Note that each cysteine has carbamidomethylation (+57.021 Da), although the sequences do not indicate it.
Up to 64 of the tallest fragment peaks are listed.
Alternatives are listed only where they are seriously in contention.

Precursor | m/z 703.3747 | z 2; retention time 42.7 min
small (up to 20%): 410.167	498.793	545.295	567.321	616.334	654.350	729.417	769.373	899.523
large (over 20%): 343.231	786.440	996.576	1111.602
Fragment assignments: [(343.231, "y3 +PVK"), (545.295, "y5 +SD"), (616.334, "y6 +A"), (729.417, "y7 +L"), (786.440, "y8 +G"), (899.523, "y9 +L"), (996.576, "y10 +P"), (498.793, "y10(2+)"), (1111.602, "y11 +D")]
Best hit: FFDPLGLASDPVK
Probability correct: 99%
Molecular formula: C67H100N14O19 | Monoisotopic mass: 1404.7289 Da | Precursor mass error: +4.2 ppm | Share of listed intensity explained: 89% | Bonds covered: 8 of 12 | Organism: Arabidopsis thaliana | Measured neutral mass: 1404.735 Da

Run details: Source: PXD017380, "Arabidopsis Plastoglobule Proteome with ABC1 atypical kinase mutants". The sample derives from Arabidopsis thaliana. The sample: strain: Col-0; time: 2.5 weeks growth; medium: soil, 16 hour photoperiod. The proteins underwent trypsin digestion. Recorded on Q Exactive.